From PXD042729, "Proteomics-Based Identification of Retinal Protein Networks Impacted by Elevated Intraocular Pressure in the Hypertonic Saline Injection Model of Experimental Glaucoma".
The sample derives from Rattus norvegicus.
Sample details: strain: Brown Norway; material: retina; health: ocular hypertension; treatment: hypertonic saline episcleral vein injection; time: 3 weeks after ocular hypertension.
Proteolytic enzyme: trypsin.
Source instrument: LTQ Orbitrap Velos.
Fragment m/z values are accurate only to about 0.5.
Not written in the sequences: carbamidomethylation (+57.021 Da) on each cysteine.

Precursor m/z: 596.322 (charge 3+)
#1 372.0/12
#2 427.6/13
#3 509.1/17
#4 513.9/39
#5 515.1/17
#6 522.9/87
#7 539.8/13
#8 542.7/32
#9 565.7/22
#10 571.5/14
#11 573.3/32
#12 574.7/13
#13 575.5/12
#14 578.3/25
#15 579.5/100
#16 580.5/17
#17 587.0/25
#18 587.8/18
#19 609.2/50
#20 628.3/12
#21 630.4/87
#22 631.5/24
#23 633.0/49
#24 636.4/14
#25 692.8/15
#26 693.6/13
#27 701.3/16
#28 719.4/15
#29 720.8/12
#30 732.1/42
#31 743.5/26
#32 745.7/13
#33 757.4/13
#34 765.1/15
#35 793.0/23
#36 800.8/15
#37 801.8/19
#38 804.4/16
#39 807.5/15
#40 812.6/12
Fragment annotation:
513.9,b9-H2O 2+
522.9,b9 2+
573.3,y5
579.5,b10 2+
630.4,y6
631.5,y6 isotope
636.4,b12 2+
743.5,y7
757.4,b14 2+
First choice: MGTERDLLQLGGELVR 90%
Modifications: none; Chemical formula: C75H131N23O25S; Matched intensity: 41%; Cleavages seen: 5 of 15; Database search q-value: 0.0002; Protein match: Ciliary rootlet coiled-coil, rootletin (Crocc, A0A8I5ZN13); Residues: 317-332; Measured neutral mass: 1785.944 Da